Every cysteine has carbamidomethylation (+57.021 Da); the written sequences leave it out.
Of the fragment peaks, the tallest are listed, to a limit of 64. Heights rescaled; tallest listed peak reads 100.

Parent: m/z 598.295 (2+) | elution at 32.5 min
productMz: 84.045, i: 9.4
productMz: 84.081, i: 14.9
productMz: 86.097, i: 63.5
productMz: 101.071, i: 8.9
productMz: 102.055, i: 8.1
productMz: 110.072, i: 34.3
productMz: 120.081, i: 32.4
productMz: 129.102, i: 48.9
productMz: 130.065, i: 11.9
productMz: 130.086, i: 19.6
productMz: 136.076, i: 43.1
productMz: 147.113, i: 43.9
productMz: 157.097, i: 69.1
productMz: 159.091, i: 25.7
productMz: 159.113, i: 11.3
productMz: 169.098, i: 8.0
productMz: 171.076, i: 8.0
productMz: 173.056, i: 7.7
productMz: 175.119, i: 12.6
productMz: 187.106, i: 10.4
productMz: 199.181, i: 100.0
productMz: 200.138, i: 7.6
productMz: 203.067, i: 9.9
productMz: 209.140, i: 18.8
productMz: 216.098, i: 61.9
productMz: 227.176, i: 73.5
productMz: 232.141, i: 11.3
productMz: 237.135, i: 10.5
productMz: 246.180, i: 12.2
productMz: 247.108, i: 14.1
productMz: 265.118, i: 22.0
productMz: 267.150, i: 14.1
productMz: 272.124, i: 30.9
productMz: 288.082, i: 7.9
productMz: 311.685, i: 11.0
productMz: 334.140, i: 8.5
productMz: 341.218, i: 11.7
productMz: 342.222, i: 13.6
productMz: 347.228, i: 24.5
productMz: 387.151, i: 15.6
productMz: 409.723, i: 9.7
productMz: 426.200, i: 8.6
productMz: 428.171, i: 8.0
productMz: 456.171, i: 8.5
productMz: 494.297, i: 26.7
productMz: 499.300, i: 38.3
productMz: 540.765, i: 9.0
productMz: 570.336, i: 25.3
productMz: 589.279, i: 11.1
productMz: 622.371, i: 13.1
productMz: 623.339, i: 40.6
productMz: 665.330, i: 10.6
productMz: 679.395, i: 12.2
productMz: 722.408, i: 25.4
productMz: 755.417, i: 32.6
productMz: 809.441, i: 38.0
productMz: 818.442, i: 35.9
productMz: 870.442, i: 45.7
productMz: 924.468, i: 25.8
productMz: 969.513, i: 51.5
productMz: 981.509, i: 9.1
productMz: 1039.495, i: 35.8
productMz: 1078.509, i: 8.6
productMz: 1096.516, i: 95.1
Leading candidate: VGDDSVEFTVK
Confidence: 99%
Formula: C52H82N12O20; Calculated monoisotopic mass: 1194.5768 Da; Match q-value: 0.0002; Protein match: Alanine--tRNA ligase (PSYICH_LOCUS14923, A0A9P0DFT0); Taxon: Psylliodes chrysocephalus
Fragment annotation:
productMz: 84.045, i: 9.4, id: imm E-H2O
productMz: 84.081, i: 14.9, id: imm K-NH3
productMz: 86.097, i: 63.5, id: ?
productMz: 101.071, i: 8.9, id: ?
productMz: 102.055, i: 8.1, id: imm E
productMz: 110.072, i: 34.3, id: ?
productMz: 120.081, i: 32.4, id: imm F
productMz: 129.102, i: 48.9, id: a2+
productMz: 130.065, i: 11.9, id: ?
productMz: 130.086, i: 19.6, id: y1-NH3+
productMz: 136.076, i: 43.1, id: ?
productMz: 147.113, i: 43.9, id: y1+
productMz: 157.097, i: 69.1, id: b2+
productMz: 159.091, i: 25.7, id: ?
productMz: 159.113, i: 11.3, id: ?
productMz: 169.098, i: 8.0, id: ?
productMz: 171.076, i: 8.0, id: ?
productMz: 173.056, i: 7.7, id: ?
productMz: 175.119, i: 12.6, id: ?
productMz: 187.106, i: 10.4, id: ?
productMz: 199.181, i: 100.0, id: ?
productMz: 200.138, i: 7.6, id: ?
productMz: 203.067, i: 9.9, id: ?
productMz: 209.140, i: 18.8, id: ?
productMz: 216.098, i: 61.9, id: ?
productMz: 227.176, i: 73.5, id: ?
productMz: 232.141, i: 11.3, id: ?
productMz: 237.135, i: 10.5, id: ?
productMz: 246.180, i: 12.2, id: y2+
productMz: 247.108, i: 14.1, id: ?
productMz: 265.118, i: 22.0, id: ?
productMz: 267.150, i: 14.1, id: ?
productMz: 272.124, i: 30.9, id: b3+
productMz: 288.082, i: 7.9, id: internal-GDD
productMz: 311.685, i: 11.0, id: ?
productMz: 334.140, i: 8.5, id: ?
productMz: 341.218, i: 11.7, id: ?
productMz: 342.222, i: 13.6, id: ?
productMz: 347.228, i: 24.5, id: y3+
productMz: 387.151, i: 15.6, id: b4+
productMz: 409.723, i: 9.7, id: ?
productMz: 426.200, i: 8.6, id: ?
productMz: 428.171, i: 8.0, id: ?
productMz: 456.171, i: 8.5, id: b5-H2O+
productMz: 494.297, i: 26.7, id: y4+
productMz: 499.300, i: 38.3, id: ?
productMz: 540.765, i: 9.0, id: ?
productMz: 570.336, i: 25.3, id: ?
productMz: 589.279, i: 11.1, id: ?
productMz: 622.371, i: 13.1, id: ?
productMz: 623.339, i: 40.6, id: y5+
productMz: 665.330, i: 10.6, id: ?
productMz: 679.395, i: 12.2, id: ?
productMz: 722.408, i: 25.4, id: y6+
productMz: 755.417, i: 32.6, id: ?
productMz: 809.441, i: 38.0, id: y7+
productMz: 818.442, i: 35.9, id: ?
productMz: 870.442, i: 45.7, id: ?
productMz: 924.468, i: 25.8, id: y8+
productMz: 969.513, i: 51.5, id: ?
productMz: 981.509, i: 9.1, id: ?
productMz: 1039.495, i: 35.8, id: y9+
productMz: 1078.509, i: 8.6, id: y10-H2O+
productMz: 1096.516, i: 95.1, id: y10+
Another precursor seems to contribute: LIVDGQAPAVGR (2+), giving y1+ 175.12, b2+ 227.18, y2+ 232.14, y5+ 499.30, y6+ 570.34, y8+ 755.42, y9+ 870.44, y10+ 969.51

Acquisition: The sample was obtained from Psylliodes chrysocephalus. Conditions of this sample: material: whole body, adult females (pool of 4). Proteolysis was carried out with trypsin. Precursors were fragmented using HCD; instrument: Q Exactive.